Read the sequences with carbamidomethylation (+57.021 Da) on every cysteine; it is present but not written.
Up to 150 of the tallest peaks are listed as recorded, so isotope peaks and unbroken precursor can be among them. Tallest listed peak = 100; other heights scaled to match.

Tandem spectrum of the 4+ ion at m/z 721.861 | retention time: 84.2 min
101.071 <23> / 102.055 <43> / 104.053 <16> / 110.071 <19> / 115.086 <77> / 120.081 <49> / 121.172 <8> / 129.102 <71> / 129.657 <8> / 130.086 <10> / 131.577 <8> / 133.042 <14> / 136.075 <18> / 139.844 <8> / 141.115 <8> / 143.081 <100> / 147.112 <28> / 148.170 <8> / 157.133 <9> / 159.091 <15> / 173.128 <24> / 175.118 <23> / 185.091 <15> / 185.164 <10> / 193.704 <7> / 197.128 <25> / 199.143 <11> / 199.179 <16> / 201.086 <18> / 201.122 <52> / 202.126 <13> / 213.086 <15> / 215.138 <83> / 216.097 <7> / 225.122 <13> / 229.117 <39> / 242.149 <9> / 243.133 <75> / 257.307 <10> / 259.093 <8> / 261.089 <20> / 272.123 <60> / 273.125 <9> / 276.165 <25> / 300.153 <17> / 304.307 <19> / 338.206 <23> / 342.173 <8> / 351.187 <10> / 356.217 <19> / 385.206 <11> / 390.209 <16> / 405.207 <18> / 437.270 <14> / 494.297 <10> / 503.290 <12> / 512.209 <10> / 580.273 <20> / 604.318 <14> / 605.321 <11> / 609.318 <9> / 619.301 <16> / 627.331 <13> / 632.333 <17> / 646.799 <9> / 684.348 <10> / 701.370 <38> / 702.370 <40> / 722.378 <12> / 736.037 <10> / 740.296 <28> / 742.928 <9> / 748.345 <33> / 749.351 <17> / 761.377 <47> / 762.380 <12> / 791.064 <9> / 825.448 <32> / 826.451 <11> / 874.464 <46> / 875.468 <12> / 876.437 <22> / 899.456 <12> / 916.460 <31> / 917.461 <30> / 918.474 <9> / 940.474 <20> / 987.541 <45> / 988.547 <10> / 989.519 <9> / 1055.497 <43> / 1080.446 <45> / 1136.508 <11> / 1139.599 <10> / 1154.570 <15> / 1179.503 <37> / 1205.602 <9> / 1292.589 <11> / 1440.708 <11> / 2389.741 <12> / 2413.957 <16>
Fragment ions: 175.118 (y1) | 276.165 (y2) | 405.207 (y3) | 619.301 (y5) | 748.345 (y6) | 876.437 (y7) | 989.519 (y8) | 1205.602 (y10) | 791.064 (y20³⁺) | 143.081 (b2) | 272.123 (b3) | 385.206 (b4) | 115.086 (a2) | 102.055 (imm(E)) | 104.053 (imm(M)) | 110.071 (imm(H)) | 273.125 (b3+i) | 749.351 (y6+i)
Peptide: AAELEMELNEHSLVIDTLKEVDETR
Certainty: 99%
Also possible: nothing close
Monoisotopic mass: 2883.4172 Da
Precursor neutral mass: 2883.415 Da
Order taken from the database: M6-I15, D16-T17, V21-D22

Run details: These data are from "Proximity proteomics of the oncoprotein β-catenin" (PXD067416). Organism of origin: Homo sapiens. Sample conditions: strain: HEK293T; material: cells, streptavidin pull-down of biotinylated proteins; treatment: biotin; dose: 500 µM biotin; time: 3 h biotin labelling; medium: DMEM with 10% fetal bovine serum. The sample was digested using trypsin. Fragmentation: HCD; instrument: LTQ Orbitrap Velos.